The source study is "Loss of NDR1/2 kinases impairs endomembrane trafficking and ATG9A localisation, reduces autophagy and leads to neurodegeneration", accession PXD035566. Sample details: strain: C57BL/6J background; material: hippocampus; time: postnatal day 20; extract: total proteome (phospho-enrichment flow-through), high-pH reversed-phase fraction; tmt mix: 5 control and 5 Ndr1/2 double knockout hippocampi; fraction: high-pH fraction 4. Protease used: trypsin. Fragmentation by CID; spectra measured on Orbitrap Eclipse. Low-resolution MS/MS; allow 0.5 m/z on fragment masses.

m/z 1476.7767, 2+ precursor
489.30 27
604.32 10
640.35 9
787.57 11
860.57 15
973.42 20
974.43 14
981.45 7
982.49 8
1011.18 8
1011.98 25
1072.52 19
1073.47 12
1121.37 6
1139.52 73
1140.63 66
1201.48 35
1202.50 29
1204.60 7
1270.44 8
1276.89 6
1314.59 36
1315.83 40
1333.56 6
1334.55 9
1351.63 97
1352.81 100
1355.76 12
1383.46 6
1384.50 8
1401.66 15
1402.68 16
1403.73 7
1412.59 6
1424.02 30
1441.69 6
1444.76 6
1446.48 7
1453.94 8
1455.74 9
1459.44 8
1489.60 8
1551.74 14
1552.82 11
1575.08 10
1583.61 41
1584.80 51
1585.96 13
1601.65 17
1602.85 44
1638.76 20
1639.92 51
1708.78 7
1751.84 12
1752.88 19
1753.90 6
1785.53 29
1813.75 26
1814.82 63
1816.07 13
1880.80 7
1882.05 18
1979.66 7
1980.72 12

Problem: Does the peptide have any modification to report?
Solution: Yes, report a TMT 6/10/11-plex tag on the N-terminus and a TMT 6/10/11-plex tag on K23.

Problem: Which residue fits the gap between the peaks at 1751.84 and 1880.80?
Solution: The interval measures 128.96 and matches glutamate (E), residue mass 129.04.

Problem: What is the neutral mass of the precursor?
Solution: 2951.539 Da, from (m/z − 1.00728) × 2.

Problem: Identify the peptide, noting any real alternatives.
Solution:
1. (+229.16)-ALPEFGEVEISSLPDGTTFEDIK(+229.16) | very strong, 99%

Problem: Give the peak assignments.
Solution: 489.30 (y2+); 604.32 (y3+); 981.45 (y6+); 1139.52 (y8+); 1351.63 (y10+); 1551.74 (y12+); 1638.76 (y13+); 1751.84 (y14+); 1880.80 (y15+); 640.35 (b4+); 973.42 (b7+); 1072.52 (b8+); 1201.48 (b9+); 1314.59 (b10+); 1401.66 (b11+); 1601.65 (b13+); 1813.75 (b15+); 1121.37 (y8-H2O+); 1333.56 (y10-H2O+); 1334.55 (y10-NH3+); 974.43 (b7+ isotope); 1073.47 (b8+ isotope); 1140.63 (y8+ isotope); 1202.50 (b9+ isotope); 1352.81 (y10+ isotope); 1402.68 (b11+ isotope); 1552.82 (y12+ isotope)

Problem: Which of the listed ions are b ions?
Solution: b4, b7, b8, b9, b10, b11, b13 and b15.

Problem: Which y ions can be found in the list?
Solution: y2, y3, y6, y8, y10, y12, y13, y14 and y15.